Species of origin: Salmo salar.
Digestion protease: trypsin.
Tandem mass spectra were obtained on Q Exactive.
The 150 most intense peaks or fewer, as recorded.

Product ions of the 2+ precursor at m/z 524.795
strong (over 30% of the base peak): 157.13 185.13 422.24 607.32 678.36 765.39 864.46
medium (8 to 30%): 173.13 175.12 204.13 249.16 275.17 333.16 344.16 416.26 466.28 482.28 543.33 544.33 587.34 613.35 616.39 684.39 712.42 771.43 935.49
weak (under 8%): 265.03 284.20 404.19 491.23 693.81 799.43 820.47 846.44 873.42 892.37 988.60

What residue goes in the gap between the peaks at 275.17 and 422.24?
gap=147.07; residue=phenylalanine (F); residue mass=147.07

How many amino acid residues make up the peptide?
11 amino acid residues.

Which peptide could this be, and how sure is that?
{"LAVSAGQFAGK": "99%"}

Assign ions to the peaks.
a_2 at 157.13, b_2 at 185.13, y_2 at 204.13, y_3 at 275.17, b_3 at 284.20, internal GQF at 333.16, internal SAGQ at 344.16, internal AGQF at 404.19, y_4 at 422.24, y_6 at 607.32, y_7 at 678.36, y_8 at 765.39, y_9 at 864.46, y_10 at 935.49

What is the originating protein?
Transferrin receptor protein 1 (tfr1a, A0A1S3QWQ7), residues 590 to 600.

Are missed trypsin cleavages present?
It has none.

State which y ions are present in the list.
y2, y3, y4, y6, y7, y8, y9 and y10.

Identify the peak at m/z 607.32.
m/z 607.32 is due to y_6, that is, the last 6 residues (GQFAGK), charge 1+.